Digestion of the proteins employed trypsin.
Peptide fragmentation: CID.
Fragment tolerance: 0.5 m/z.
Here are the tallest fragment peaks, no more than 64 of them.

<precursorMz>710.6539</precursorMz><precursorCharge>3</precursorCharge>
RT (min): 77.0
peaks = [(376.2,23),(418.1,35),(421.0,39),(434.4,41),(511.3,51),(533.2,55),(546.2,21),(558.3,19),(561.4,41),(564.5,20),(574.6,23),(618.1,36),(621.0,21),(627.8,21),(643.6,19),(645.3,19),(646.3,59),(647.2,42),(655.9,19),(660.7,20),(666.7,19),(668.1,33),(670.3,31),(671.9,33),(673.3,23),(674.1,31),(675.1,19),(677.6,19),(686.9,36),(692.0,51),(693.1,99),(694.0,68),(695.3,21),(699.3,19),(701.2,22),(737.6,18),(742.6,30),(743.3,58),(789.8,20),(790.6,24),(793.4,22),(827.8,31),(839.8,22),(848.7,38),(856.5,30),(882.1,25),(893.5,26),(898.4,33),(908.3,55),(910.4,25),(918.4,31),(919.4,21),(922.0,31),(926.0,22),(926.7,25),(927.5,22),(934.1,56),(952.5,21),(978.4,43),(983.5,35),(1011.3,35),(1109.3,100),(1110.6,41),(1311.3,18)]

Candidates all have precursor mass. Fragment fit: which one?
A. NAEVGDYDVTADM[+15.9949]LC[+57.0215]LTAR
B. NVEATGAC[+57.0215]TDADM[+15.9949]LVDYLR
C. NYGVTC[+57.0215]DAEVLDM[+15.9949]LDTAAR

(C)
Ion matches (b and y): 1 for A, 1 for B and 13 for C.

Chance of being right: 0.99
Fragment matches: y4 (418.1); y9(2+) (511.3); y5 (533.2); b10-18(2+) (546.2); y6 (646.3); y12(2+) or b12-18(2+) (660.7); b6 (695.3); b13(2+) (742.6); y7 (793.4); y15-18(2+) (839.8); y15(2+) (848.7); y16(2+) (898.4); y8 (908.3); y17(2+) (926.7); b18(2+) (978.4); b10 (1109.3)